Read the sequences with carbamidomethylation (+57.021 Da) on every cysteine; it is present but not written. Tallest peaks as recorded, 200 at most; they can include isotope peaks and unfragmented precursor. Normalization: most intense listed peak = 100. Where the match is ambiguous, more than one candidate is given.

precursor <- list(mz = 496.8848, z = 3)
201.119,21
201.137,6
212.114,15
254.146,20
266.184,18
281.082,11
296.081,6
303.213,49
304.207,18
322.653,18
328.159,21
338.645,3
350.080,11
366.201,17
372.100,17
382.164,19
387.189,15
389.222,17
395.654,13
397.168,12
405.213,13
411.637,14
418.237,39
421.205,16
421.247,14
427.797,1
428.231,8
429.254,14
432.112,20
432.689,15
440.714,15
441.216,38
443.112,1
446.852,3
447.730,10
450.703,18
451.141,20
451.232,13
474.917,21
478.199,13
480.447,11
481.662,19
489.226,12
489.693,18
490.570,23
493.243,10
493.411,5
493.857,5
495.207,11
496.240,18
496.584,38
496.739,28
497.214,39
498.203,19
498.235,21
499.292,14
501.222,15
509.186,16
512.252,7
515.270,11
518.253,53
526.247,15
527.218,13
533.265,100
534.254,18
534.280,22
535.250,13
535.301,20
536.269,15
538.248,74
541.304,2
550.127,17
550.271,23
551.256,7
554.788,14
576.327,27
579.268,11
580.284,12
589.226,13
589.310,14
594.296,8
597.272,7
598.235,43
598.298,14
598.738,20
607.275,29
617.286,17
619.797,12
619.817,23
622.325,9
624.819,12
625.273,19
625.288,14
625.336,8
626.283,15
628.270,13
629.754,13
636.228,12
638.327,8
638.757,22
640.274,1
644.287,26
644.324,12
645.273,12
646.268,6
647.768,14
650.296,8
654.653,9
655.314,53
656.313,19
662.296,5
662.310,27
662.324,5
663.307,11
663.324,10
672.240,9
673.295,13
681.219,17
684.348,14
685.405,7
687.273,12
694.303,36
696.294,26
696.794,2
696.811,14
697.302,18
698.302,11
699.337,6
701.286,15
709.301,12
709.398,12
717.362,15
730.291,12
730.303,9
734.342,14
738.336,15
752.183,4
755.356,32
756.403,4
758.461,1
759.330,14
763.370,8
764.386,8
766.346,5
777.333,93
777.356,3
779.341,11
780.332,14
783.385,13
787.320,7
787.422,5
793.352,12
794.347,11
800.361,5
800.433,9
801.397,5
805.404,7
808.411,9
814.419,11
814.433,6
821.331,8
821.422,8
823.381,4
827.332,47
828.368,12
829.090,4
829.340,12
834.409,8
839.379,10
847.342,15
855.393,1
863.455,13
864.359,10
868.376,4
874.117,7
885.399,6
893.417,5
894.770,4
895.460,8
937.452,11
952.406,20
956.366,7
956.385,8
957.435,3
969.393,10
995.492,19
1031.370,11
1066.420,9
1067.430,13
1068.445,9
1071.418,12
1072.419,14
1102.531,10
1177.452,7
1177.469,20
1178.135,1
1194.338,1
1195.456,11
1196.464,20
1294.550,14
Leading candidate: PPVEDSSDEDDKR
Estimated confidence: 99%
Chemical formula: C59H93N17O28
Monoisotopic mass: 1487.6376 Da
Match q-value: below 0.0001
Precursor neutral mass: 1487.633 Da
Identified fragments:
303.213,y2 +KR
418.237,y3 +D
533.265,y4 +D
662.310,y5 +E
777.333,y6 +D
864.359,y7 +S
432.689,y7++
1066.420,y9 +DS
1195.456,y10 +E
598.235,y10++
647.768,y11++ +V
696.294,y12++ +P
538.248,b5
625.288,b6 +S
827.332,b8 +SD
956.385,b9 +E
1071.418,b10 +D
645.273,y5-NH3
322.653,y5-H2O++
759.330,y6-H2O
847.342,y7-NH3
1177.469,y10-H2O
589.226,y10-H2O++
638.757,y11-H2O++
405.213,b4-H2O
607.275,b6-H2O
694.303,b7-H2O
266.184,a3
598.738,y10++ 13C
663.307,y5 13C
696.794,y12++ 13C
1072.419,b10 13C

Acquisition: The sample under study is from Homo sapiens. Conditions of this sample: material: esophagogastric junction tissue. Protease: trypsin. Which instrument? autoflex.